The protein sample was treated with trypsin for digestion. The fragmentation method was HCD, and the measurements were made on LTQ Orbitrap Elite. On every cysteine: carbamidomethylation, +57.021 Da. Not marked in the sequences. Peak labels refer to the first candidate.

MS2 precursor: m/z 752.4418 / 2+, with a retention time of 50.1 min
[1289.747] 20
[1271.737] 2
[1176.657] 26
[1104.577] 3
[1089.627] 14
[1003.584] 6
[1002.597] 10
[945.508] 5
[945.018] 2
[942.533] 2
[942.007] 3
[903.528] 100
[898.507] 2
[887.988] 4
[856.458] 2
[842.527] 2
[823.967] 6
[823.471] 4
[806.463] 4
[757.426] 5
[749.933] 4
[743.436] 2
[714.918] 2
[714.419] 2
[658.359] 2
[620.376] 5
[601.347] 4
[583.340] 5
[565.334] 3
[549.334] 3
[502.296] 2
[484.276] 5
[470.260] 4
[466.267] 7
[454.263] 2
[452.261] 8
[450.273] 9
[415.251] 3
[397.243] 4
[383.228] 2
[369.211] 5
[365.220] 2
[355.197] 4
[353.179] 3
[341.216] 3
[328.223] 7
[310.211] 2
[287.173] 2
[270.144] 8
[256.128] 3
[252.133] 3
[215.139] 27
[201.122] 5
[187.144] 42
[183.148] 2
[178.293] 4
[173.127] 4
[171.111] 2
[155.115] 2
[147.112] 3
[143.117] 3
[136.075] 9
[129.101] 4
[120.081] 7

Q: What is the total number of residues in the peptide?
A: 15 residues.

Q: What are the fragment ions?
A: 147.112 is y1 +K, 450.273 is y4 +FGV, 549.334 is y5 +V, 620.376 is y6 +A, 806.463 is y8 +SV, 903.528 is y9 +P, 452.261 is y9²⁺, 1002.597 is y10 +V, 1089.627 is y11 +S, 1176.657 is y12 +S, 1289.747 is y13 +L, 215.139 is b2 +TI, 328.223 is b3 +L, 415.251 is b4 +S, 502.296 is b5 +S, 601.347 is b6 +V, 129.101 is y1-H2O, 1271.737 is y13-H2O, 310.211 is b3-H2O, 397.243 is b4-H2O, 484.276 is b5-H2O, 583.340 is b6-H2O, 187.144 is a2, 743.436 is p-H2O²⁺, 143.117 is int(VA-CO), 171.111 is int(VA), 173.127 is int(LS-CO), 201.122 is int(LS), 355.197 is int(PSVA), 383.228 is int(VPSV), 454.263 is int(PSVAV), 120.081 is imm F

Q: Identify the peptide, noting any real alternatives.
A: TILSSVPSVAVFGVK - 99%

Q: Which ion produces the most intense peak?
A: Ion: y9. m/z: 903.528. Corresponds to the last 9 residues (PSVAVFGVK), charge 1+.